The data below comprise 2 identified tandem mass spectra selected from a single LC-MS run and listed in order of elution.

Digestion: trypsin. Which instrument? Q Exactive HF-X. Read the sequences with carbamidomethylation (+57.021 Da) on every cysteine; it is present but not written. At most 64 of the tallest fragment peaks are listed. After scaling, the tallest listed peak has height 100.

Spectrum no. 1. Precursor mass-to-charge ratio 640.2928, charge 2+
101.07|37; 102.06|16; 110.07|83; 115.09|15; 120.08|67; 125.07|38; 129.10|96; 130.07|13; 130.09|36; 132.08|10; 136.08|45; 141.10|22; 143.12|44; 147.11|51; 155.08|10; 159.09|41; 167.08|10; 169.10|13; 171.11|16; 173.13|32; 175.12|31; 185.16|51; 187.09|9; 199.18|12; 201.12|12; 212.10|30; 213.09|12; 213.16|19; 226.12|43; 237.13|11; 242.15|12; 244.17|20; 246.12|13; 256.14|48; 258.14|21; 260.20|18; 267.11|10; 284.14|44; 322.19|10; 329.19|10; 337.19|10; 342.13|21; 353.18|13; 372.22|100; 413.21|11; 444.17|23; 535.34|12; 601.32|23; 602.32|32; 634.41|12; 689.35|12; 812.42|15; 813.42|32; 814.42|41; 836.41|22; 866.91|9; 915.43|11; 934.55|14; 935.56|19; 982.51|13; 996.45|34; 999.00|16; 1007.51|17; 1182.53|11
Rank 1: PWCFTTDPQK - confident, 99%
PTMs: only the fixed ones
Intensity explained: 39%
Order taken from the database: T5-D7, P8-Q9
Ion assignments: y1 = 147.11 | y3 = 372.22 | y6 = 689.35 | y7 = 836.41 | y8 = 996.45 | y9 = 1182.53 | b2 = 284.14 | b3 = 444.17 | y1-H2O = 129.10 | y1-NH3 = 130.09 | y2-NH3 = 258.14 | a2 = 256.14 | imm(Q) = 101.07 | imm(F) = 120.08 | imm(W) = 159.09

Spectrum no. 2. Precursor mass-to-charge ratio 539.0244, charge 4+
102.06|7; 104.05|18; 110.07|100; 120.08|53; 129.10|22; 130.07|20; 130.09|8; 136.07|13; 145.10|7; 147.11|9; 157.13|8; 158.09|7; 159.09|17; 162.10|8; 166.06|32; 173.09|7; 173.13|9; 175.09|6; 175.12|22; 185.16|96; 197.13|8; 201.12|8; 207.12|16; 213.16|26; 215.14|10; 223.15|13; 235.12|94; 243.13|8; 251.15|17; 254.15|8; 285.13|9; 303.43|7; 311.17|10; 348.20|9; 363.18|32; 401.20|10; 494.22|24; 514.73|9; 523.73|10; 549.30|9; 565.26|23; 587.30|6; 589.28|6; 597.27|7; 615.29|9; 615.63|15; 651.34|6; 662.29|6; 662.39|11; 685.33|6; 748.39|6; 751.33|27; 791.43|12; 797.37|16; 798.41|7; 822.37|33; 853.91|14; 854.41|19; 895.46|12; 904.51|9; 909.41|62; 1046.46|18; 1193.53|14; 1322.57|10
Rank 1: VLPHLSAIEFHSAWAMGMR - confident, 99%
PTMs: none
Intensity explained: 77%
Order taken from the database: V1-L2, S6-I8, G17-M18
Ion assignments: y1 = 175.12 | y3 = 363.18 | y4 = 494.22 | y5 = 565.26 | y6 = 751.33 | y7 = 822.37 | y8 = 909.41 | y9 = 1046.46 | y9^2 = 523.73 | y10 = 1193.53 | y10^2 = 597.27 | y11 = 1322.57 | y14^2 = 797.37 | y15^2 = 853.91 | y16^3 = 615.29 | b2 = 213.16 | y1-NH3 = 158.09 | y9-H2O^2 = 514.73 | a2 = 185.16 | int(LS-CO) = 173.13 | int(LS) = 201.12 | int(PH-CO) = 207.12 | int(IE-CO) = 215.14 | int(HL-CO) = 223.15 | int(PH) = 235.12 | int(IE) = 243.13 | int(HL) = 251.15 | int(FH) = 285.13 | int(LPH) = 348.20 | int(SAIE) = 401.20 | imm(E) = 102.06 | imm(M) = 104.05 | imm(H) = 110.07 | imm(F) = 120.08 | imm(W) = 159.09 | y16^3 13C = 615.63 | y15^2 13C = 854.41